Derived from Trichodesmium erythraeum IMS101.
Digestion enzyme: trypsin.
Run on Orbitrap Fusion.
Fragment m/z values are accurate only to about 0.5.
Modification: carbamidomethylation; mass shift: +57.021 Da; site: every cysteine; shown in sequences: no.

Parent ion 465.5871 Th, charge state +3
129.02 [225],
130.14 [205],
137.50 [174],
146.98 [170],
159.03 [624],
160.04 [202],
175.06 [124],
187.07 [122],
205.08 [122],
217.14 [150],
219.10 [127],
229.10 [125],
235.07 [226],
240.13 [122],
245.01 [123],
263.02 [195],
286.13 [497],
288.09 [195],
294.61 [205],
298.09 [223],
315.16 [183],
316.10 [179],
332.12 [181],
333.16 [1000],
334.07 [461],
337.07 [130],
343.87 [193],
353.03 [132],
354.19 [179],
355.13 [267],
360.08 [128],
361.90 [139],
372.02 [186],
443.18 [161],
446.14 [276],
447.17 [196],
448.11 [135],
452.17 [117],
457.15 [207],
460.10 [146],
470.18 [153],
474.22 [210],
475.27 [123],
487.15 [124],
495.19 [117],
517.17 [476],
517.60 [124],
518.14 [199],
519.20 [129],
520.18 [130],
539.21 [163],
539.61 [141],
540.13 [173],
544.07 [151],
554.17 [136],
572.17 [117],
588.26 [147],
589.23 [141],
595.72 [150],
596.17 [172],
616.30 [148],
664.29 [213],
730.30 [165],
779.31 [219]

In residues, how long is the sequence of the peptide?
Length: 11 residues.

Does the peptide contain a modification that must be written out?
Negative.

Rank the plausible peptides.
1) KKDPFDFALWK (prob. 0.99)

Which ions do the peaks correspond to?
- 146.98: y1 +K
- 333.16: y2 +W
- 446.14: y3 +L
- 517.17: y4 +A
- 664.29: y5 +F
- 779.31: y6 +D
- 235.07: b4++
- 452.17: b4-NH3
- 229.10: a2
- 129.02: y1-H2O or b2++
- 355.13: b3-NH3 or b9+++
- 159.03: W immonium

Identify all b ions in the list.
b4.

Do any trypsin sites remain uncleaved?
missed=2; after K1 and K2.

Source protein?
Cysteine--tRNA ligase (cysS, Q10XJ9), residues 181 to 191.

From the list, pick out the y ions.
y1, y2, y3, y4, y5 and y6.